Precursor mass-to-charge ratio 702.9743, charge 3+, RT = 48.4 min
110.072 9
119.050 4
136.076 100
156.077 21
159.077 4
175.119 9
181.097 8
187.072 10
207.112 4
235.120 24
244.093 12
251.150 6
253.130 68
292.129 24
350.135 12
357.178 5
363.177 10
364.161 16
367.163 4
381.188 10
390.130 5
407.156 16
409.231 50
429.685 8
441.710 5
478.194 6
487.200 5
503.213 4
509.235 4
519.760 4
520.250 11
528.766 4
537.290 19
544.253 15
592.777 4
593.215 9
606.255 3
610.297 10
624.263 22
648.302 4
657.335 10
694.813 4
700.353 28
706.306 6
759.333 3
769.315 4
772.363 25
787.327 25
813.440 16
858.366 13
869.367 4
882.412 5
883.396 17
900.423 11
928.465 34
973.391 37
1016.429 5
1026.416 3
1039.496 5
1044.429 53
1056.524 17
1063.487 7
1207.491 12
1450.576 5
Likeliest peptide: HLEEDYADAYQDLYQPH
Conf.: 99%
Close rivals: -
Chemical formula: C94H127N23O33; From protein: Voltage-dependent L-type calcium channel subunit beta-3 (CACNB3, P54284); Residues: 424-440
Interpreted peaks: 156.077 y1; 253.130 y2; 381.188 y3; 544.253 y4; 657.335 y5; 772.363 y6; 900.423 y7; 1063.487 y8; 251.150 b2; 509.235 b4; 624.263 b5; 787.327 b6; 858.366 b7; 429.685 b7++; 973.391 b8; 487.200 b8++; 1044.429 b9; 1207.491 b10; 1450.576 b12; 235.120 y2-H2O; 363.177 y3-H2O; 364.161 y3-NH3; 882.412 y7-H2O; 883.396 y7-NH3; 441.710 y7-H2O++; 606.255 b5-H2O; 769.315 b6-H2O; 478.194 b8-H2O++; 1026.416 b9-H2O; 759.333 a6; 1016.429 a9; 159.077 int. AD-CO; 187.072 int. AD; 244.093 int. QD; 292.129 int. YQ; 350.135 int. DYA; 357.178 int. QDL; 407.156 int. YQD; 110.072 imm. H; 136.076 imm. Y

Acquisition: The analysed material came from Homo sapiens. Fragmentation method: HCD.